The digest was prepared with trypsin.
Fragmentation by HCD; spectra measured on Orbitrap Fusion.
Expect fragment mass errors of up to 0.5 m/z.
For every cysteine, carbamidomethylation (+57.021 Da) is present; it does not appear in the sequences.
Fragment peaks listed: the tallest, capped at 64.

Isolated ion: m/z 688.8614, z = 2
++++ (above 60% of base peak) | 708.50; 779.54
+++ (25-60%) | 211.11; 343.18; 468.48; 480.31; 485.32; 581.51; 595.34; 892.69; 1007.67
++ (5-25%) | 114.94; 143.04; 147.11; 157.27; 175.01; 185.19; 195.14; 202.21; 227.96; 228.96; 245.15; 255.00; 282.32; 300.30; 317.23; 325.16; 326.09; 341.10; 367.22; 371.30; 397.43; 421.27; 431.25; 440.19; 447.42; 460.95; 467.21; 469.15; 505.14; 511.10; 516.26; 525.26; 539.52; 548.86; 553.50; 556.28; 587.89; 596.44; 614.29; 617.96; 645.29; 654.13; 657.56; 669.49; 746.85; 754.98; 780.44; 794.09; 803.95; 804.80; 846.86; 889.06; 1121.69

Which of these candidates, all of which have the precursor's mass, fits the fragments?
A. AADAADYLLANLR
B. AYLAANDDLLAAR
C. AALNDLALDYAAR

AALNDLALDYAAR, labeled C. Match counts for b and y ions: 4 for A, 2 for B and 13 for C.

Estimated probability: 99%
Ions assigned: {"779.54": "y7", "708.50": "y6", "595.34": "y5", "480.31": "y4", "1007.67": "y9", "468.48": "b5-17", "892.69": "y8", "485.32": "b5", "780.44": "y7 M+1", "467.21": "b5-18", "317.23": "y3", "143.04": "b2", "300.30": "y3-17", "596.44": "y5 M+1", "617.96": "y11^2", "1121.69": "y10", "157.27": "y1-18", "669.49": "b7", "175.01": "y1"}